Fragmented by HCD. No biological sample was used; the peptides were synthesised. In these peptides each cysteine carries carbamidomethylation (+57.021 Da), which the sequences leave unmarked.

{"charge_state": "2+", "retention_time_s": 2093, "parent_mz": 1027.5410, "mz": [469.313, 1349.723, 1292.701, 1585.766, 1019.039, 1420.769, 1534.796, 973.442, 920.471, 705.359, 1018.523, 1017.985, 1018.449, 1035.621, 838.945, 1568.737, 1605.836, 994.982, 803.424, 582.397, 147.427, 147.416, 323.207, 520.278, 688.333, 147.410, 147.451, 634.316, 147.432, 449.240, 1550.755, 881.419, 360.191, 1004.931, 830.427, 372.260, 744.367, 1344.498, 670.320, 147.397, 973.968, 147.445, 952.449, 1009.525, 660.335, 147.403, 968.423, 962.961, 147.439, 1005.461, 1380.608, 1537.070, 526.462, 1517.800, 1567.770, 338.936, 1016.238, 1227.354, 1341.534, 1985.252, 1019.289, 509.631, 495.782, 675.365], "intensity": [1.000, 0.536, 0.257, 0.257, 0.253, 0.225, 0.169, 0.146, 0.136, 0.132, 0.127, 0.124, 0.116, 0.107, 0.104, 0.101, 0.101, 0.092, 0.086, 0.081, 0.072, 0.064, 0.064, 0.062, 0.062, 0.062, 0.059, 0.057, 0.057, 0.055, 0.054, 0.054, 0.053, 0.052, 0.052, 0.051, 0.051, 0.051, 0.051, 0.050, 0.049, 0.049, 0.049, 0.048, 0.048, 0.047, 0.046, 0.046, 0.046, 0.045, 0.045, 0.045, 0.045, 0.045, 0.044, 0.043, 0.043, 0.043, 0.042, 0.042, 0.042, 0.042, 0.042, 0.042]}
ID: LTYAANAGPCPENLLPPKK (99%)
Chemical formula: C92H148N24O27S
Monoisotopic mass: 2053.0666 Da
Explained intensity: 67%
Backbone bonds with an ion: 11 of 18
Neutral mass: 2053.067 Da
Residues the ladder does not order: L1-T2, P9-C10, P11-L14, P17-K19
Peak annotations:
PPK internal 323.21
b_3-H2O+ 360.19
y_3+ 372.26
b_4+ 449.24
y_4+ 469.31
b_5+ 520.28
y_5+ 582.40
b_6+ 634.32
y_12++ 675.37
b_7-NH3+ 688.33
b_7+ 705.36
b_8-H2O+ 744.37
y_15++ 803.42
y_16-NH3++ 830.43
y_16++ 838.95
y_17++ 920.47
precursor-H2O++ 1018.52
precursor-NH3++ 1019.04
y_9+ 1035.62
y_11+ 1292.70
y_12+ 1349.72
y_13+ 1420.77
y_14+ 1534.80
b_15-H2O+ 1567.77
b_15-NH3+ 1568.74
b_15+ 1585.77
y_15+ 1605.84